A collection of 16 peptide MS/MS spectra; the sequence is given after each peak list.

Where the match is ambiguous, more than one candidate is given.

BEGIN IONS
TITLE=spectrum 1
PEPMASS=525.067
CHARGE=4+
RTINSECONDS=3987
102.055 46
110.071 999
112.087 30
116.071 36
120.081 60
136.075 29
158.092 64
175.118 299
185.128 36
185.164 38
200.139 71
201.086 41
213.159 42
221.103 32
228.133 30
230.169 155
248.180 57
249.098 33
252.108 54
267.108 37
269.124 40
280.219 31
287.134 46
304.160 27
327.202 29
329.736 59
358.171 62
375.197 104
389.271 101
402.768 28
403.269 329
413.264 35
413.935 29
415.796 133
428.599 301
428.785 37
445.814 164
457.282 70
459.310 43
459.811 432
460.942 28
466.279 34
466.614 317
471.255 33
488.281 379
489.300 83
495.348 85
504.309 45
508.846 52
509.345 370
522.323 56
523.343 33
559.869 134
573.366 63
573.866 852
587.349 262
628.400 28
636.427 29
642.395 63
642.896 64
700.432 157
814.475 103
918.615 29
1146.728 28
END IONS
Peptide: (+229.16)-K(+229.16)AFLVEHNLVLAER, high, 99%
Chemical formula: C91[13C]8H163N23[15N]2O24 | Theoretical neutral mass: 2096.2512 Da
Assigned peaks: {"175.118": "y1", "304.160": "y2", "375.197": "y3", "488.281": "y4", "587.349": "y5", "700.432": "y6", "814.475": "y7", "329.736": "b2++", "403.269": "b3++", "918.615": "b4", "459.811": "b4++", "509.345": "b5++", "1146.728": "b6", "573.866": "b6++", "642.395": "b7++", "428.599": "b7+++", "466.614": "b8+++", "504.309": "b9+++", "158.092": "y1-NH3", "287.134": "y2-NH3", "358.171": "y3-NH3", "471.255": "y4-NH3", "185.128": "int. LA", "185.164": "int. LV-CO", "200.139": "int. NL-CO", "201.086": "int. AE", "213.159": "int. LV", "228.133": "int. NL", "249.098": "int. EH-H2O", "252.108": "int. HN", "267.108": "int. EH", "327.202": "int. NLV", "102.055": "Imm-E", "110.071": "Imm-H", "112.087": "Imm-R-NH3", "120.081": "Imm-F", "230.169": "intact tag", "642.896": "b7++ iso1"}

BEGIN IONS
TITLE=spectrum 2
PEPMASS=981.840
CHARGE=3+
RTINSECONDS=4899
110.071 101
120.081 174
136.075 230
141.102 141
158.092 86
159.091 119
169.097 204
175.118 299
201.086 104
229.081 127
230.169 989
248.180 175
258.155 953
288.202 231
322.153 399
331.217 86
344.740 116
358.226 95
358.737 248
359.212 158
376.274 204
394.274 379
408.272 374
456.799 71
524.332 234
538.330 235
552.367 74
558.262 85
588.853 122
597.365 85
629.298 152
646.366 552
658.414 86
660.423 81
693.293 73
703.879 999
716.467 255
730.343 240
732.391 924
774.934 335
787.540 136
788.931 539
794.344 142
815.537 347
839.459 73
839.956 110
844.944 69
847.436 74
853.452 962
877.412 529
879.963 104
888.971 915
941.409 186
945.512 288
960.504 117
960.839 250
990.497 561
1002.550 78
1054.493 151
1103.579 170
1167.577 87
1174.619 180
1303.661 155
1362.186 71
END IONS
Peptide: (+229.16)-EK(+229.16)VPYTDDGLEAIIFTAQGDM(+15.99)R, high, 99%
Chemical formula: C124[13C]8H209N29[15N]2O42S | Theoretical neutral mass: 2942.5101 Da
Assigned peaks: {"175.118": "y1", "322.153": "y2", "693.293": "y6", "794.344": "y7", "941.409": "y8", "1054.493": "y9", "1167.577": "y10", "359.212": "b1", "716.467": "b2", "358.737": "b2++", "815.537": "b3", "408.272": "b3++", "456.799": "b4++", "538.330": "b5++", "588.853": "b6++", "646.366": "b7++", "703.879": "b8++", "732.391": "b9++", "788.931": "b10++", "853.452": "b11++", "888.971": "b12++", "945.512": "b13++", "158.092": "y1-NH3", "258.155": "y2-CH4SO", "558.262": "y5-CH4SO", "629.298": "y6-CH4SO", "730.343": "y7-CH4SO", "877.412": "y8-CH4SO", "990.497": "y9-CH4SO", "1103.579": "y10-CH4SO", "1174.619": "y11-CH4SO", "1303.661": "y12-CH4SO", "844.944": "b11-NH3++", "879.963": "b12-H2O++", "331.217": "a1", "787.540": "a3", "960.504": "prec-CH4SO+++", "201.086": "int. EA", "120.081": "Imm-F", "136.075": "Imm-Y", "230.169": "intact tag", "960.839": "prec-CH4SO+++ iso1"}

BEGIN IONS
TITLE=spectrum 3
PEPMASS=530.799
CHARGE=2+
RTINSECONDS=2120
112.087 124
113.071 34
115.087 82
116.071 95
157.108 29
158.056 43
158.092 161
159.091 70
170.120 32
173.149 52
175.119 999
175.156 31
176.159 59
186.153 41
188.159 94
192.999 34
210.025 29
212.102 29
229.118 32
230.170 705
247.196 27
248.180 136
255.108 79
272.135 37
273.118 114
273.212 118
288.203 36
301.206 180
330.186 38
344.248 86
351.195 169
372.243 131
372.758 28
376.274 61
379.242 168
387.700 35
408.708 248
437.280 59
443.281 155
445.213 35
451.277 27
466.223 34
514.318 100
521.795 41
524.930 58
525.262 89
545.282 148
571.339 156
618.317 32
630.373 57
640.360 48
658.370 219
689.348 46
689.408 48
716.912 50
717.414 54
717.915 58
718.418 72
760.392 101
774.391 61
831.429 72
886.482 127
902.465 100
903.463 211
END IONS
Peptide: (+229.16)-AAAAGSLDR, high, 99%
Chemical formula: C41[13C]4H78N13[15N]O15 | Theoretical neutral mass: 1059.5876 Da
Assigned peaks: {"175.119": "y1", "618.317": "y6", "760.392": "y8", "301.206": "b1", "372.243": "b2", "443.281": "b3", "514.318": "b4", "571.339": "b5", "658.370": "b6", "886.482": "b8", "157.108": "y1-H2O", "158.092": "y1-NH3", "272.135": "y2-H2O", "273.118": "y2-NH3", "640.360": "b6-H2O", "273.212": "a1", "344.248": "a2", "630.373": "a6", "521.795": "prec-H2O++", "229.118": "int. LD", "112.087": "Imm-R-NH3", "230.170": "intact tag"}

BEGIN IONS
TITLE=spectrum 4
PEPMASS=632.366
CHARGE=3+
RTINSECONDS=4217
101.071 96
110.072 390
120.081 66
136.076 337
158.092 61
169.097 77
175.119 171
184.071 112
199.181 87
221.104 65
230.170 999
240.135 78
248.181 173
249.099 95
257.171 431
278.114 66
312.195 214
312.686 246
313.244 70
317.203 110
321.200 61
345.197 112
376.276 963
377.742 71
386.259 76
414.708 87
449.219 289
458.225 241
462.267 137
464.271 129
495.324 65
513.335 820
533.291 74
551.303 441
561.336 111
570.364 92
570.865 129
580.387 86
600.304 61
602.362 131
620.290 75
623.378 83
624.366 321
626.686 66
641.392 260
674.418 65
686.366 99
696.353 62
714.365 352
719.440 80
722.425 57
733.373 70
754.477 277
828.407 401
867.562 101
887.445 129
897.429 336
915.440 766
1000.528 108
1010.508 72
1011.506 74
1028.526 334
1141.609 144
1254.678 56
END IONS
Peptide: (+229.16)-SFSYNSLLLQHK(+229.16), fairly high, 90%
Chemical formula: C82[13C]8H141N19[15N]2O23 | Theoretical neutral mass: 1894.0718 Da
Assigned peaks: {"376.276": "y1", "513.335": "y2", "257.171": "y2++", "641.392": "y3", "321.200": "y3++", "754.477": "y4", "377.742": "y4++", "867.562": "y5", "317.203": "b1", "464.271": "b2", "551.303": "b3", "714.365": "b4", "828.407": "b5", "915.440": "b6", "1028.526": "b7", "1141.609": "b8", "495.324": "y2-H2O", "623.378": "y3-H2O", "624.366": "y3-NH3", "312.686": "y3-NH3++", "533.291": "b3-H2O", "696.353": "b4-H2O", "897.429": "b6-H2O", "1010.508": "b7-H2O", "1011.506": "b7-NH3", "686.366": "a4", "887.445": "a6", "1000.528": "a7", "626.686": "prec-NH3+++", "278.114": "int. YN", "101.071": "Imm-Q", "110.072": "Imm-H", "120.081": "Imm-F", "136.076": "Imm-Y", "230.170": "intact tag"}

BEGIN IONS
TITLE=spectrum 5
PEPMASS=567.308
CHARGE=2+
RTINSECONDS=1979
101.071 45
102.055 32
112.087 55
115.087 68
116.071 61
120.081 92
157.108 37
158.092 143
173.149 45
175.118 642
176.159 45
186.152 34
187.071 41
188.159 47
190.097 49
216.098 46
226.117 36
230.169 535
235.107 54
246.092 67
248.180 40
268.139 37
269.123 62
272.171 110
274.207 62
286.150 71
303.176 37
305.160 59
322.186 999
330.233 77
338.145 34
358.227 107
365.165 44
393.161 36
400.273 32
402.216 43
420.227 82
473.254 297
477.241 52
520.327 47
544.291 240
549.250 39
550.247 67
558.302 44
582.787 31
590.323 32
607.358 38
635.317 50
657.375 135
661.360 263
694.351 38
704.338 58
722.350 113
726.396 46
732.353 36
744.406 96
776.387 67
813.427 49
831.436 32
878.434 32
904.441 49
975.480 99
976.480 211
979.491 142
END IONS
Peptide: (+229.16)-QDALSSQR, high, 99%
Chemical formula: C43[13C]4H81N14[15N]O17 | Theoretical neutral mass: 1132.6039 Da
Assigned peaks: {"175.118": "y1", "303.176": "y2", "477.241": "y4", "590.323": "y5", "661.360": "y6", "776.387": "y7", "358.227": "b1", "473.254": "b2", "544.291": "b3", "657.375": "b4", "744.406": "b5", "831.436": "b6", "157.108": "y1-H2O", "158.092": "y1-NH3", "286.150": "y2-NH3", "726.396": "b5-H2O", "813.427": "b6-H2O", "330.233": "a1", "558.302": "prec-H2O++", "101.071": "Imm-Q", "112.087": "Imm-R-NH3", "230.169": "intact tag"}

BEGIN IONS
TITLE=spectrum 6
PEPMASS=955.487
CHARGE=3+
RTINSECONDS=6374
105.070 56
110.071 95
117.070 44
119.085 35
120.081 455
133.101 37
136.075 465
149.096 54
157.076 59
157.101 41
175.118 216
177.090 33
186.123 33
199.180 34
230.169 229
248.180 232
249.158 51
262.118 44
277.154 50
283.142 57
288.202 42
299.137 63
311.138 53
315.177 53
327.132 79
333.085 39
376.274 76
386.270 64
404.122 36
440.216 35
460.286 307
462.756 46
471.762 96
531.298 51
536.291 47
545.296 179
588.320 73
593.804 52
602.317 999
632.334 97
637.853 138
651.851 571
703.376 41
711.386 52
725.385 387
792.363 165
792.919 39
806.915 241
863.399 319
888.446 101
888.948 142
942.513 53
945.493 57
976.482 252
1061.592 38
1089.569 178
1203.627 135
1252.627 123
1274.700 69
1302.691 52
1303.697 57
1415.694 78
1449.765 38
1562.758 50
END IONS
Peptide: (+229.16)-RPASEATFNVFYYLLAC(+57.02)GDATLR, high, 99%
Chemical formula: C127[13C]4H199N32[15N]O37S | Theoretical neutral mass: 2863.4530 Da
Assigned peaks: {"175.118": "y1", "288.202": "y2", "460.286": "y4", "632.334": "y6", "792.363": "y7", "863.399": "y8", "976.482": "y9", "1252.627": "y11", "1415.694": "y12", "1562.758": "y13", "386.270": "b1", "942.513": "b7", "471.762": "b7++", "545.296": "b8++", "1203.627": "b9", "602.317": "b9++", "1302.691": "b10", "651.851": "b10++", "1449.765": "b11", "725.385": "b11++", "806.915": "b12++", "888.446": "b13++", "186.123": "y3-H2O++", "462.756": "b7-H2O++", "536.291": "b8-H2O++", "593.804": "b9-NH3++", "1274.700": "a10", "249.158": "int. YL-CO", "262.118": "int. FN", "277.154": "int. YL", "283.142": "int. FY-CO", "299.137": "int. YY-CO", "311.138": "int. FY", "327.132": "int. YY", "333.085": "int. C(+57.02)GD", "404.122": "int. AC(+57.02)GD", "440.216": "int. YYL", "120.081": "Imm-F", "136.075": "Imm-Y", "230.169": "intact tag", "888.948": "b13++ iso1", "1303.697": "b10 iso1"}

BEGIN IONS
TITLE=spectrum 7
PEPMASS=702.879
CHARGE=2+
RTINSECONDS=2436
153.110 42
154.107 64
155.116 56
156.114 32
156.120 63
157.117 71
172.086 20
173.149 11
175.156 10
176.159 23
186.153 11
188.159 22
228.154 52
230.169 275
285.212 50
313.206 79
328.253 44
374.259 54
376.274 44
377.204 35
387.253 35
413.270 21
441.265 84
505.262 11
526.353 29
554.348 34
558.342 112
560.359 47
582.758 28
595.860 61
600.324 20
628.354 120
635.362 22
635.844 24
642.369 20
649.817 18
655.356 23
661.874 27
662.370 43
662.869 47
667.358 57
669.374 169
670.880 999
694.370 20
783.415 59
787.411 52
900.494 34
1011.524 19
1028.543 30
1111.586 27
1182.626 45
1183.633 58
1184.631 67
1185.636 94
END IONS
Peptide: (+229.16)-M(+15.99)QLDNLRNR, fairly high, 90%
Chemical formula: C54[13C]4H102N19[15N]O18S | Theoretical neutral mass: 1403.7506 Da
Assigned peaks: {"558.342": "y4", "787.411": "y6", "900.494": "y7", "1028.543": "y8", "377.204": "b1", "505.262": "b2", "655.356": "y5-NH3", "1011.524": "y8-NH3", "441.265": "b2-CH4SO", "554.348": "b3-CH4SO", "669.374": "b4-CH4SO", "783.415": "b5-CH4SO", "670.880": "prec-CH4SO++", "694.370": "prec-NH3++", "230.169": "intact tag"}

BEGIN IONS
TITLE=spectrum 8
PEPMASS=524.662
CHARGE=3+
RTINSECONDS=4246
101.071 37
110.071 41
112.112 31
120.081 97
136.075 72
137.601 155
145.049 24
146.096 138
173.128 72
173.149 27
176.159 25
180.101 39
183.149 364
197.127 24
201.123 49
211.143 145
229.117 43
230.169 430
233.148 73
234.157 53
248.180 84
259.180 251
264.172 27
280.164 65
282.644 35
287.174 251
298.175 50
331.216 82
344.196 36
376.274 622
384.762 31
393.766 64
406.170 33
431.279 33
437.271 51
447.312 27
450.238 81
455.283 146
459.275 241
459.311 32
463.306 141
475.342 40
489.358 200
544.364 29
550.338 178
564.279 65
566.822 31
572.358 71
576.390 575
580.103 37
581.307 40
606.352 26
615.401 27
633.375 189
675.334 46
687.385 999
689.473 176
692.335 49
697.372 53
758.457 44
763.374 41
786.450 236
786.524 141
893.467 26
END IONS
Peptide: (+229.16)-TQIDVPLSLK(+229.16), high, 99%
Chemical formula: C66[13C]8H128N14[15N]2O20 | Theoretical neutral mass: 1570.9700 Da
Assigned peaks: {"376.274": "y1", "489.358": "y2", "576.390": "y3", "689.473": "y4", "786.524": "y5", "393.766": "y5++", "331.216": "b1", "459.275": "b2", "572.358": "b3", "687.385": "b4", "786.450": "b5", "384.762": "y5-H2O++", "431.279": "a2", "544.364": "a3", "758.457": "a5", "173.128": "int. LS-CO", "183.149": "int. PL-CO", "197.127": "int. VP", "201.123": "int. LS", "211.143": "int. PL", "229.117": "int. ID", "280.164": "int. PLS-H2O", "298.175": "int. PLS", "101.071": "Imm-Q", "230.169": "intact tag"}

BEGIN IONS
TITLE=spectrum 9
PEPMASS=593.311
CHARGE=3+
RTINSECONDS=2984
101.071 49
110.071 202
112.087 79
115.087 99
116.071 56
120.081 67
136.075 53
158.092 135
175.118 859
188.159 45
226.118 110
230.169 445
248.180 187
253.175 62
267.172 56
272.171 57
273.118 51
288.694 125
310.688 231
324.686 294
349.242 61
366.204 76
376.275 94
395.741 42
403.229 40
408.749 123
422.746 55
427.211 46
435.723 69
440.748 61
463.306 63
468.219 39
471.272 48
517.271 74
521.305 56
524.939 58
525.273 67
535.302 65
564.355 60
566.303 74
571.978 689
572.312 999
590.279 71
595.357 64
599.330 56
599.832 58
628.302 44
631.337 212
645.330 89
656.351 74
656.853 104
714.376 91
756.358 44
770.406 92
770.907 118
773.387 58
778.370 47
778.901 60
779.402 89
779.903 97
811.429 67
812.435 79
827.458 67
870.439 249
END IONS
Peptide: (+229.16)-FRDM(+15.99)LPQQNIDR, high, 99%
Chemical formula: C73[13C]4H125N22[15N]O23S | Theoretical neutral mass: 1776.9144 Da
Assigned peaks: {"175.118": "y1", "403.229": "y3", "517.271": "y4", "645.330": "y5", "773.387": "y6", "870.439": "y7", "435.723": "y7++", "267.172": "b2++", "324.686": "b3++", "158.092": "y1-NH3", "273.118": "y2-NH3", "628.302": "y5-NH3", "756.358": "y6-NH3", "427.211": "y7-NH3++", "778.370": "b4-NH3", "349.242": "a1", "571.978": "prec-CH4SO+++", "468.219": "int. PQQN", "101.071": "Imm-Q", "112.087": "Imm-R-NH3", "120.081": "Imm-F", "230.169": "intact tag", "572.312": "prec-CH4SO+++ iso1"}

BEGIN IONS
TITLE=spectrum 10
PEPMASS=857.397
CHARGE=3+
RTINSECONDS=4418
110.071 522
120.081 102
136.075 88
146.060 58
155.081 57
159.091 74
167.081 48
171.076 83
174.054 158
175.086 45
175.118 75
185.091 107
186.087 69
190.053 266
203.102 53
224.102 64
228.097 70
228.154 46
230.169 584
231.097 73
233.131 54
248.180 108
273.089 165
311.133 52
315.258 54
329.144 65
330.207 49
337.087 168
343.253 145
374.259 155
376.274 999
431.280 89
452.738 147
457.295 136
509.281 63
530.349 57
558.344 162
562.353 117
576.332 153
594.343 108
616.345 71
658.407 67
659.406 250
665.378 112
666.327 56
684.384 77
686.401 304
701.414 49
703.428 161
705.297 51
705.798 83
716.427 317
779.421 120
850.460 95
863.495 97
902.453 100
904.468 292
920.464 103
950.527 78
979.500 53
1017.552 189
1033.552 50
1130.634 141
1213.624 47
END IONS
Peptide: (+42.01)-M(+15.99)M(+15.99)IHGFQSSHQDFSFGPWK(+229.16), fairly high, 90%
Chemical formula: C114[13C]4H165N28[15N]O32S2 | Theoretical neutral mass: 2569.1721 Da
Assigned peaks: {"376.274": "y1", "562.353": "y2", "659.406": "y3", "330.207": "y3++", "716.427": "y4", "863.495": "y5", "950.527": "y6", "190.053": "b1", "337.087": "b2", "273.089": "b2-CH4SO", "110.071": "Imm-H", "120.081": "Imm-F", "159.091": "Imm-W", "230.169": "intact tag"}

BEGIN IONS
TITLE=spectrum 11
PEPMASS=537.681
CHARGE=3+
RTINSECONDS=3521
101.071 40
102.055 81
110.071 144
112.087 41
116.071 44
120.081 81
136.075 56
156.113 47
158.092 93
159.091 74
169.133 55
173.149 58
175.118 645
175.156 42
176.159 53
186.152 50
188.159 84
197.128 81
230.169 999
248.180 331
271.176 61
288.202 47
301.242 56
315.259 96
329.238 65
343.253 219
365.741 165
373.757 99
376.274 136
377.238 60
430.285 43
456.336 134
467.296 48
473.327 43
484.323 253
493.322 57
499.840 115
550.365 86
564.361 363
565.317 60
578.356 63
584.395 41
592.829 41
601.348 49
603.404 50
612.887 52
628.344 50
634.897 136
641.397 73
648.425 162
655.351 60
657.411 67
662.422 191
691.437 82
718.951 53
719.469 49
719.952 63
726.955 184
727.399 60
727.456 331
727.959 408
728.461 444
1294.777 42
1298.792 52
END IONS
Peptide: (+229.16)-LLQGK(+229.16)EPVIR, high, 99%
Chemical formula: C68[13C]8H133N17[15N]2O18 | Theoretical neutral mass: 1610.0285 Da
Assigned peaks: {"175.118": "y1", "288.202": "y2", "484.323": "y4", "578.356": "y8++", "634.897": "y9++", "343.253": "b1", "456.336": "b2", "584.395": "b3", "499.840": "b5++", "564.361": "b6++", "612.887": "b7++", "662.422": "b8++", "158.092": "y1-NH3", "271.176": "y2-NH3", "467.296": "y4-NH3", "315.259": "a1", "101.071": "Imm-Q", "102.055": "Imm-E", "112.087": "Imm-R-NH3", "230.169": "intact tag"}

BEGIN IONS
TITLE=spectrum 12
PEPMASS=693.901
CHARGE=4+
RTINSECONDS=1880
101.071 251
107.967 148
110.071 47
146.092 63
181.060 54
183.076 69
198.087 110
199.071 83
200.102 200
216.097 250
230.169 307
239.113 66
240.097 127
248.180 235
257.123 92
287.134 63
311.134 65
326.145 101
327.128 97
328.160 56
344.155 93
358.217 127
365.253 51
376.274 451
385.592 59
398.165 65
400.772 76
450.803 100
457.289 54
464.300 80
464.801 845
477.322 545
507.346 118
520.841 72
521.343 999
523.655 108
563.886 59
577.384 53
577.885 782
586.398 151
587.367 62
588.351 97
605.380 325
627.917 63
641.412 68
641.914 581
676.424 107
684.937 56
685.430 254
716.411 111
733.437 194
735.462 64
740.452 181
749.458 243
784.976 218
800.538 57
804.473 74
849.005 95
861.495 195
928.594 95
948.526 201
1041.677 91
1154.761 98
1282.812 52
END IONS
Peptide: (+229.16)-K(+229.16)AAAQLLQSQAQQSGAQQTK(+229.16), high, 99%
Chemical formula: C110[13C]12H209N32[15N]3O37 | Theoretical neutral mass: 2771.5862 Da
Assigned peaks: {"376.274": "y1", "477.322": "y2", "605.380": "y3", "733.437": "y4", "804.473": "y5", "861.495": "y6", "948.526": "y7", "365.253": "b3++", "800.538": "b4", "400.772": "b4++", "928.594": "b5", "464.801": "b5++", "1041.677": "b6", "521.343": "b6++", "1154.761": "b7", "577.885": "b7++", "1282.812": "b8", "641.914": "b8++", "685.430": "b9++", "749.458": "b10++", "784.976": "b11++", "849.005": "b12++", "587.367": "y3-H2O", "588.351": "y3-NH3", "716.411": "y4-NH3", "358.217": "y4-H2O++", "676.424": "b9-H2O++", "740.452": "b10-H2O++", "198.087": "int. QS-H2O", "200.102": "int. AQ", "216.097": "int. QS", "257.123": "int. QQ", "287.134": "int. SQA", "326.145": "int. QSQ-H2O", "328.160": "int. QAQ", "344.155": "int. QSQ", "101.071": "Imm-Q", "230.169": "intact tag"}

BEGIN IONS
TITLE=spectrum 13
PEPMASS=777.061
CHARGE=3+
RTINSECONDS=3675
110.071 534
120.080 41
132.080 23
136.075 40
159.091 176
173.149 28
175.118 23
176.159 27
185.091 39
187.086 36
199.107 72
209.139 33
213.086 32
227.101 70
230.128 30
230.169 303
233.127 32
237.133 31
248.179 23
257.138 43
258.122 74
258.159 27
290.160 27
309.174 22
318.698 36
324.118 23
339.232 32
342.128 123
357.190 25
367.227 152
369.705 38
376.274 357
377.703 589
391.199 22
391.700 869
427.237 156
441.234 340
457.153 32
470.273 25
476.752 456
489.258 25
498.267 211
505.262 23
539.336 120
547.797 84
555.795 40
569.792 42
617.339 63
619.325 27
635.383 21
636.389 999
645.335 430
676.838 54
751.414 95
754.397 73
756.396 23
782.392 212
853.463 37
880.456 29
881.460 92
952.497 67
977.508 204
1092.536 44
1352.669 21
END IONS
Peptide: (+229.16)-HMFHVAWVDPEDPYK(+229.16), high, 99%
Chemical formula: C104[13C]8H159N23[15N]2O27S | Theoretical neutral mass: 2328.1767 Da
Assigned peaks: {"376.274": "y1", "539.336": "y2", "636.389": "y3", "318.698": "y3++", "751.414": "y4", "880.456": "y5", "977.508": "y6", "489.258": "y6++", "1092.536": "y7", "367.227": "b1", "498.267": "b2", "645.335": "b3", "782.392": "b4", "391.700": "b4++", "881.460": "b5", "441.234": "b5++", "952.497": "b6", "476.752": "b6++", "569.792": "b7++", "619.325": "b8++", "1352.669": "b9", "676.838": "b9++", "339.232": "a1", "470.273": "a2", "617.339": "a3", "754.397": "a4", "853.463": "a5", "185.091": "int. DP-CO", "199.107": "int. PE-CO", "209.139": "int. HV-CO", "213.086": "int. DP", "227.101": "int. PE", "230.128": "int. AW-CO", "237.133": "int. HV", "258.122": "int. AW", "324.118": "int. DPE-H2O", "342.128": "int. DPE", "357.190": "int. VAW", "457.153": "int. DPED", "110.071": "Imm-H", "120.080": "Imm-F", "136.075": "Imm-Y", "159.091": "Imm-W", "230.169": "intact tag"}

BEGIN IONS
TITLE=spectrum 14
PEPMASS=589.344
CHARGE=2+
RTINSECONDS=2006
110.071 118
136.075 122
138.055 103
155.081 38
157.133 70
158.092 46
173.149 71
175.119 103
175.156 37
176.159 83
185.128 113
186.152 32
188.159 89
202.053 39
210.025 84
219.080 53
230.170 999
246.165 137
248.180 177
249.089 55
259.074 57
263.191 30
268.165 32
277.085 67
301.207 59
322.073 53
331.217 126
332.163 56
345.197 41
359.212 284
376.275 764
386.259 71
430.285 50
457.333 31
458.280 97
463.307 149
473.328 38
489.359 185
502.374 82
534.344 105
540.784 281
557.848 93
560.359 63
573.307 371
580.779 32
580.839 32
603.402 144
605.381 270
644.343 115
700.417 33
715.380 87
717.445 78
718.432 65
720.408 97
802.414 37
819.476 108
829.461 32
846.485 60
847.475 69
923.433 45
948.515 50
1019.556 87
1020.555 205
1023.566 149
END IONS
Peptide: (+229.16)-EVDAASK(+229.16), high, 99%
Chemical formula: C45[13C]8H90N10[15N]2O17 | Theoretical neutral mass: 1176.6756 Da
Assigned peaks: {"376.275": "y1", "463.307": "y2", "534.344": "y3", "605.381": "y4", "720.408": "y5", "819.476": "y6", "359.212": "b1", "458.280": "b2", "573.307": "b3", "644.343": "b4", "715.380": "b5", "802.414": "b6", "331.217": "a1", "430.285": "a2", "230.170": "intact tag"}

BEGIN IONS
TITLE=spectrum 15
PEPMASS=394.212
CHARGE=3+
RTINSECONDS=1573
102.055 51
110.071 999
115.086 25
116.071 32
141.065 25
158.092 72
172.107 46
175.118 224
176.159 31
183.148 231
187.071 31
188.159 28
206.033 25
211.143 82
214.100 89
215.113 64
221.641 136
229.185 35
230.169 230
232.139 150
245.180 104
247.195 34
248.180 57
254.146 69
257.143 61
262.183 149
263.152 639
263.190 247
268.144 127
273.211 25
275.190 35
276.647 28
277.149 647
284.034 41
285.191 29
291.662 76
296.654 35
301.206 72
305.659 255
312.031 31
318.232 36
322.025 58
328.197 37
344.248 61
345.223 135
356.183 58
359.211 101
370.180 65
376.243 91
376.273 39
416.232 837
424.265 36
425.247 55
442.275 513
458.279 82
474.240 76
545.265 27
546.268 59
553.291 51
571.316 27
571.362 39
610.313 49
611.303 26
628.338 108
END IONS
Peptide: (+229.16)-ADHGEPIGR, high, 99%
Chemical formula: C47[13C]4H82N15[15N]O16 | Theoretical neutral mass: 1179.6199 Da
Assigned peaks: {"175.118": "y1", "232.139": "y2", "345.223": "y3", "442.275": "y4", "221.641": "y4++", "571.316": "y5", "628.338": "y6", "301.206": "b1", "416.232": "b2", "553.291": "b3", "277.149": "b3++", "610.313": "b4", "305.659": "b4++", "370.180": "b5++", "158.092": "y1-NH3", "215.113": "y2-NH3", "328.197": "y3-NH3", "424.265": "y4-H2O", "425.247": "y4-NH3", "268.144": "b3-H2O++", "296.654": "b4-H2O++", "273.211": "a1", "183.148": "int. PI-CO", "187.071": "int. GE", "211.143": "int. PI", "102.055": "Imm-E", "110.071": "Imm-H", "230.169": "intact tag"}

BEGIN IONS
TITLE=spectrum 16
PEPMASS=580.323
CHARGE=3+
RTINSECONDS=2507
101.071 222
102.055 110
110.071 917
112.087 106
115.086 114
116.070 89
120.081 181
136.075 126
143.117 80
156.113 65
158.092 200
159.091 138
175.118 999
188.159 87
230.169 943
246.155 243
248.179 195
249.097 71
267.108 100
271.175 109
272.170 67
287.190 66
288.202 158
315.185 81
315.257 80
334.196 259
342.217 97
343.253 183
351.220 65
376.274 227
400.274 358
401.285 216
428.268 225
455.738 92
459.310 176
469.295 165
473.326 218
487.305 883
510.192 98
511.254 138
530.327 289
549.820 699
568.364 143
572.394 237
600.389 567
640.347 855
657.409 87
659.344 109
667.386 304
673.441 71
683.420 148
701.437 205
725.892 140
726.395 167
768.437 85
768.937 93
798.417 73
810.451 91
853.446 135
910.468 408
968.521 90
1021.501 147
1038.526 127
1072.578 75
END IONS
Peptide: (+229.16)-LGSLTQGGEHEILR, high, 99%
Chemical formula: C72[13C]4H128N21[15N]O24 | Theoretical neutral mass: 1737.9576 Da
Assigned peaks: {"175.118": "y1", "288.202": "y2", "401.285": "y3", "530.327": "y4", "667.386": "y5", "334.196": "y5++", "853.446": "y7", "910.468": "y8", "455.738": "y8++", "1038.526": "y9", "343.253": "b1", "400.274": "b2", "487.305": "b3", "600.389": "b4", "701.437": "b5", "1072.578": "b9", "158.092": "y1-NH3", "271.175": "y2-NH3", "1021.501": "y9-NH3", "511.254": "y9-NH3++", "469.295": "b3-H2O", "683.420": "b5-H2O", "315.257": "a1", "459.310": "a3", "572.394": "a4", "673.441": "a5", "249.097": "int. EH-H2O", "267.108": "int. EH", "101.071": "Imm-Q", "102.055": "Imm-E", "110.071": "Imm-H", "112.087": "Imm-R-NH3", "230.169": "intact tag"}

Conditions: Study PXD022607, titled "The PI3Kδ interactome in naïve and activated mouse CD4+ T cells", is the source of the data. Sample from Mus musculus. Sample conditions: material: CD4+ T cell blasts; extract: streptavidin affinity purification; mixed: p110δ-AviTag vs control pull-down, unstimulated vs TCR-stimulated. The protease here was trypsin. The measurements used Q Exactive Plus as the mass spectrometer and HCD for fragmentation.